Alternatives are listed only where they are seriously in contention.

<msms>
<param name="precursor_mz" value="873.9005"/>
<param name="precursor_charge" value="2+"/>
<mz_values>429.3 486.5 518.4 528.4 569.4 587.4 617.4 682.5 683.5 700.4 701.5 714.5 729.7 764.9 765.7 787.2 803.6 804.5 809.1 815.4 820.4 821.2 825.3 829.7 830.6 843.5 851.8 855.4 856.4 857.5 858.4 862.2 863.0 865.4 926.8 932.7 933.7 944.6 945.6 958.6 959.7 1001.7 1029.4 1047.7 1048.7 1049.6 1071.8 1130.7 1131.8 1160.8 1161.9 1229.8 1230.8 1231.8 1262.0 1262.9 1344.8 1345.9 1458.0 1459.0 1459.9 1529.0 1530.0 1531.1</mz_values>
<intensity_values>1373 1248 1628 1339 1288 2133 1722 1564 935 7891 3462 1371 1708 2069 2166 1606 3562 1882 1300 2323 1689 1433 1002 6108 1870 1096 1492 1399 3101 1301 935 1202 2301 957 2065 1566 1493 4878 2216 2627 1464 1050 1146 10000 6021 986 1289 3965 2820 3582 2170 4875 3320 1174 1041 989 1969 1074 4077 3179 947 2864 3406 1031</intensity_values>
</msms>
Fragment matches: 518.4 is y5 | 569.4 is b5-H2O | 587.4 is b5 | 617.4 is y6 | 682.5 is b6-H2O | 700.4 is b6 | 701.5 is b6 13C | 803.6 is y8 | 804.5 is y8 13C | 932.7 is y9 | 944.6 is b8 | 945.6 is b8 13C | 1001.7 is b9 | 1047.7 is y10 | 1048.7 is y10 13C | 1130.7 is b10 | 1131.8 is b10 13C | 1160.8 is y11 | 1161.9 is y11 13C | 1229.8 is b11 | 1230.8 is b11 13C | 1344.8 is b12 | 1345.9 is b12 13C | 1458.0 is b13 | 1459.0 is b13 13C | 1529.0 is b14 | 1530.0 is b14 13C
Matches: {"DLQTEIDEGEVDIAEA": "99%"}
Modified residues: none
Molecular formula: C72H115N17O33
Calculated monoisotopic mass: 1745.7843 Da
Precursor error: +1.2 ppm
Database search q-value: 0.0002
Protein match: Ribosomal protein L11 C-terminal domain-containing protein (SELMODRAFT_183633, D8SXU9)
Residues: 151-166
Order not shown by the fragments: D1-E5, E15-A16

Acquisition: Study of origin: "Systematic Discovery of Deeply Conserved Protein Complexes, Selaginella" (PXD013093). Organism: Selaginella moellendorffii. The sample: run type: fraction series; material: green tissue; extract: native protein extract, size exclusion chromatography; fraction: SEC fraction 04. For digestion, trypsin was used. Source instrument: Orbitrap Fusion Lumos. Expect fragment mass errors of up to 0.5 m/z.